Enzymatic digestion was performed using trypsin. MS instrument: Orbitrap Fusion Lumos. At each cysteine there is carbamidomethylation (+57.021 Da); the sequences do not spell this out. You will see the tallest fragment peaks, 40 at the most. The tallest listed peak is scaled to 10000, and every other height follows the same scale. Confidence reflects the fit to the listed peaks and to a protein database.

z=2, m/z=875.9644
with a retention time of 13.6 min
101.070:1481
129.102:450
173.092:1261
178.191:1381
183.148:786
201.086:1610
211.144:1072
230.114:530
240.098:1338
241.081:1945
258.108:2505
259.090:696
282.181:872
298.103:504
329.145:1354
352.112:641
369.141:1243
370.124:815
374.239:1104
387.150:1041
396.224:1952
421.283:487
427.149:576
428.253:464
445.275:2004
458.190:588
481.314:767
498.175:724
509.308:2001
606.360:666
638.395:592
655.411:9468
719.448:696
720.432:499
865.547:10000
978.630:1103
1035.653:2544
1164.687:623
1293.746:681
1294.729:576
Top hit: AEQEEEGLPLPLANIK - near certain
Chemical formula: C77H127N19O27
Theoretical neutral mass: 1749.9149 Da
Intensity explained: 87%
Backbone bonds with an ion: 10 of 15
Order taken from the database: A1-E2, P9-L10, P11-L12, N14-K16
Marked peaks: y8 at 865.55, y6 at 655.41, y10 at 1035.65, EQ internal at 258.11, y4 at 445.28, PLANI internal at 509.31, PLAN internal at 396.22, EE-18 internal at 241.08, b2 at 201.09, immonium Q at 101.07, b3 at 329.15, EQ-18 internal at 240.10, a2 at 173.09, EQE-18 internal at 369.14, y3 at 374.24, y9 at 978.63, LP internal at 211.14, EQE internal at 387.15, PLA internal at 282.18, LP-28 internal at 183.15, EE internal at 259.09, y12 at 1293.75, PLPLAN internal at 606.36, y11 at 1164.69, b4 at 458.19, EQ-28 internal at 230.11, LPLP internal at 421.28, y4-17 at 428.25, y1-18 at 129.10